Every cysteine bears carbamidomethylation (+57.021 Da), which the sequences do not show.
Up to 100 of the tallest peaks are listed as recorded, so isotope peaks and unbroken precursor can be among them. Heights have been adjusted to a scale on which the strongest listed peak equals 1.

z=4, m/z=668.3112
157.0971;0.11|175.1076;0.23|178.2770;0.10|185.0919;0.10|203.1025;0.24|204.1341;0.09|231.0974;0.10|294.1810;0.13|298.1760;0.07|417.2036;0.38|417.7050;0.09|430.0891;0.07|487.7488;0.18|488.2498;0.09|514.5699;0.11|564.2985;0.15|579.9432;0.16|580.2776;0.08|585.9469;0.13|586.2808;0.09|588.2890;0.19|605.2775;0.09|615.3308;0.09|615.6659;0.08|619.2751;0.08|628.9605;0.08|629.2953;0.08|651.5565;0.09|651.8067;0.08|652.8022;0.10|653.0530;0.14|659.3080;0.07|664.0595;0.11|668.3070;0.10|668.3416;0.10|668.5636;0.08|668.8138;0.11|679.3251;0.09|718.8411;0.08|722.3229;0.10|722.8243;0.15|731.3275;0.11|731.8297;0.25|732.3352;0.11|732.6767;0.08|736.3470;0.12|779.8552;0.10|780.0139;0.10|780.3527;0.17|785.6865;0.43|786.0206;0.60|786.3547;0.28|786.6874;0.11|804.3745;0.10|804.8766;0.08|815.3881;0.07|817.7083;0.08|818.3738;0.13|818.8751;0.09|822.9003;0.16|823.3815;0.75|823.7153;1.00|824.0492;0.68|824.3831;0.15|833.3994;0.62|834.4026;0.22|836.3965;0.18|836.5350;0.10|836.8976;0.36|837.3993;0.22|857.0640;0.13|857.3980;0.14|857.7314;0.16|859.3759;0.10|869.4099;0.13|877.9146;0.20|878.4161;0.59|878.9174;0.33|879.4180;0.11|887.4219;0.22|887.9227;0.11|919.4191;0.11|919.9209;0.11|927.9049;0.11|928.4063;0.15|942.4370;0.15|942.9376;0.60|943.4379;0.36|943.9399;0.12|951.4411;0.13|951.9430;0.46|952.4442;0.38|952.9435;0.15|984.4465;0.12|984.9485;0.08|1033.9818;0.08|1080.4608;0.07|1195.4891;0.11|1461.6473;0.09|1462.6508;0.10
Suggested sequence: TTLCQVLHAVSHQDSCPGDSSSVGK
Confidence in the match: high
Not ruled out: nothing close
Formula: C108H176N34O41S2 | Calculated monoisotopic mass: 2669.2174 Da | Intensity explained: 46% | Bond coverage: 14 of 24 | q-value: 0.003 | Neutral mass: 2669.216 Da
Interpreted peaks:
m/z 204.1341: y2
m/z 564.2985: y6
m/z 679.3251: y7
m/z 736.3470: y8
m/z 833.3994: y9
m/z 417.2036: y9^2+
m/z 1080.4608: y11
m/z 1195.4891: y12
m/z 859.3759: y17^2+
m/z 927.9049: y18^2+
m/z 984.4465: y19^2+
m/z 1033.9818: y20^2+
m/z 785.6865: y22^3+
m/z 823.3815: y23^3+
m/z 857.0640: y24^3+
m/z 203.1025: b2
m/z 919.4191: b16^2+
m/z 815.3881: y9-H2O
m/z 185.0919: b2-H2O
m/z 298.1760: b3-H2O
m/z 175.1076: a2
m/z 664.0595: prec-NH3^4+
m/z 668.3070: prec^4+
m/z 417.7050: y9^2+ 13C
m/z 668.5636: prec^4+ 13C
m/z 668.8138: prec^4+ 13C2
m/z 786.0206: y22^3+ 13C
m/z 786.3547: y22^3+ 13C2
m/z 786.6874: y22^3+ 13C3
m/z 823.7153: y23^3+ 13C
m/z 824.0492: y23^3+ 13C2
m/z 824.3831: y23^3+ 13C3
m/z 834.4026: y9 13C
m/z 857.3980: y24^3+ 13C
m/z 857.7314: y24^3+ 13C2
m/z 919.9209: b16^2+ 13C
m/z 928.4063: y18^2+ 13C
m/z 984.9485: y19^2+ 13C

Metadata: The proteins were cleaved with trypsin. The instrument used was Orbitrap Fusion Lumos.